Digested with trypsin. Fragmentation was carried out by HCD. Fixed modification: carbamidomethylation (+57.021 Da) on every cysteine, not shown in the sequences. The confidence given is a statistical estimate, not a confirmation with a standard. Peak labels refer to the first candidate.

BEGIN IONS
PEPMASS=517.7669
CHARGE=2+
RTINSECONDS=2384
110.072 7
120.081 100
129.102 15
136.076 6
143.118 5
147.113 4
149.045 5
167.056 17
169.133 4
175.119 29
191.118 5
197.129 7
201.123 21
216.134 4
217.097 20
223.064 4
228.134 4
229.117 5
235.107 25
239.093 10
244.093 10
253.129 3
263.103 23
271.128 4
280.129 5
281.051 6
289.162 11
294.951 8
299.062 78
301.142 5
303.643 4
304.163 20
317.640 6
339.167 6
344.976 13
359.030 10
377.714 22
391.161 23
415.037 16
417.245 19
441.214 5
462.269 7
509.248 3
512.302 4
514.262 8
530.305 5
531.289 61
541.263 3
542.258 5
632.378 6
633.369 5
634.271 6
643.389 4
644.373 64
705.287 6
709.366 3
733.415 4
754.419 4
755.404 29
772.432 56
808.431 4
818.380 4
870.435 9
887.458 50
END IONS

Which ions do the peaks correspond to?
Imm-F 120.08, y(1) 175.12, int(LN) 228.13, a(2) 235.11, int(DQ) 244.09, b(2) 263.10, y(2) 304.16, b(3) 391.16, y(3) 417.25, y(4)-NH3 514.26, y(4) 531.29, y(5) 644.37, y(6)-NH3 755.40, y(6) 772.43, y(7)-NH3 870.44, y(7) 887.46

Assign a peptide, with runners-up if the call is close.
FDQLNIQ(deam)R
Estimated probability: 99%

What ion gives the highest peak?
mz=120.081; ion=Imm-F; description=the immonium ion of phenylalanine

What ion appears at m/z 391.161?
m/z 391.161 is labelled b(3), which refers to the first 3 residues (FDQ), charge 1+.

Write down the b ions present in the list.
b2 and b3.